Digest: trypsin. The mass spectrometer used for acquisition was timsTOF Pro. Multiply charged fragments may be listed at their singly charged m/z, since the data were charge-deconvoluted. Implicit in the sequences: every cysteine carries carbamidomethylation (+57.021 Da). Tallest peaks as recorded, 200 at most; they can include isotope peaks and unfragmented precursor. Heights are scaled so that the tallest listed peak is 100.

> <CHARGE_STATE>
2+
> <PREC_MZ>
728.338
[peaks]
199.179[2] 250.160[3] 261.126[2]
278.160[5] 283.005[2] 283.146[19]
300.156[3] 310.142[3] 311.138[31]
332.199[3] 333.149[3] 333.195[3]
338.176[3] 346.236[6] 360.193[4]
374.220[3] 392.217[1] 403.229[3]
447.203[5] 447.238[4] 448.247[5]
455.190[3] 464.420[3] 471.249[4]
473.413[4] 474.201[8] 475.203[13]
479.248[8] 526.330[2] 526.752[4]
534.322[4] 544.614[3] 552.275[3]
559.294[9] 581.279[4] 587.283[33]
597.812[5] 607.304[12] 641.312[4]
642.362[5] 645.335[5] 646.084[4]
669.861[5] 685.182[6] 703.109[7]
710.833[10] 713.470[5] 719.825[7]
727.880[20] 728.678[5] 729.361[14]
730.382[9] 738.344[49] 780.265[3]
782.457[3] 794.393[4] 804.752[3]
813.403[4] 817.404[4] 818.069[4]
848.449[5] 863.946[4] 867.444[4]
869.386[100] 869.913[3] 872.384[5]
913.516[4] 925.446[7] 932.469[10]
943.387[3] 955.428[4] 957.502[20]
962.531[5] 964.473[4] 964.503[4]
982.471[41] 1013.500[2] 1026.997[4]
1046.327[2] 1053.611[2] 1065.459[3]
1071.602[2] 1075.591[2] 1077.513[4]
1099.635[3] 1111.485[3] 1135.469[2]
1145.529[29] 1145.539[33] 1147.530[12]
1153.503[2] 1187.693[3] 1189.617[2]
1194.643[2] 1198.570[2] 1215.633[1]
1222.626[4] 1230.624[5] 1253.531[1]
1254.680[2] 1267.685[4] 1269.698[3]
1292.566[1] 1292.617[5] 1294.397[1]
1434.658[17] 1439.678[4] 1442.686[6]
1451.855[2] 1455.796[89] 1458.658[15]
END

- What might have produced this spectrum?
  YFYIMMQSSTGK
Probability correct: 99%

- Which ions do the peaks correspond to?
  869.39 y8, 738.34 y7, 982.47 y9, 587.28 b4, 311.14 b2, 1145.53 y10, 283.15 a2, 607.30 y6, 559.29 a4, 474.20 b3, 479.25 y5, 719.83 prec-NH3++, 1292.62 y11, 392.22 y4

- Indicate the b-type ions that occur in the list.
  b2, b3 and b4.

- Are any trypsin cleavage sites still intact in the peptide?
  The peptide contains none.